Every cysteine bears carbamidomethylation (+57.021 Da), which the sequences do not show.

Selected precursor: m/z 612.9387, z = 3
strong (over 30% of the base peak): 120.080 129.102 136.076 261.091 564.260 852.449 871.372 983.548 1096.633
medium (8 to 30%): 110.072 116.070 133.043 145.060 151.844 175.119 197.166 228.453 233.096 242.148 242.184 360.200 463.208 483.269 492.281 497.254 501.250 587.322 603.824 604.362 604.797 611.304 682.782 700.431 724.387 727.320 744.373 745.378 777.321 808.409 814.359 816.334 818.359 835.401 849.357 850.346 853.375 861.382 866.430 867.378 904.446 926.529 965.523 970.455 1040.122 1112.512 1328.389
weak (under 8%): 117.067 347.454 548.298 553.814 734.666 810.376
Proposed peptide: SGFSCINTVGSYTCQR (confidence 99%)
Modified residues: only the fixed ones
Chemical formula: C75H117N23O27S2
Theoretical neutral mass: 1835.7931 Da
Precursor error: +0.7 ppm
Bond coverage: 8 of 15
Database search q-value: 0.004
Organism: Rattus norvegicus
Measured neutral mass: 1835.794 Da
Order not shown by the fragments: S1-G2, F3-T8, C14-Q15
Fragment assignments:
117.067  a2
120.080  Imm-F
133.043  Imm-C(cam)
136.076  Imm-Y
145.060  b2
175.119  y1
463.208  y3
564.260  y4
727.320  y5
814.359  y6
849.357  b8-H2O
850.346  b8-NH3
853.375  y7-H2O
867.378  b8
871.372  y7
970.455  y8

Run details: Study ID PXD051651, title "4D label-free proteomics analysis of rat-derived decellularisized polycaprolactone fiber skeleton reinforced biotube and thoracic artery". The sample comes from Rattus norvegicus. The protein sample was treated with trypsin for digestion. Mass spectrometer: Orbitrap Fusion. Fragmentation method: HCD.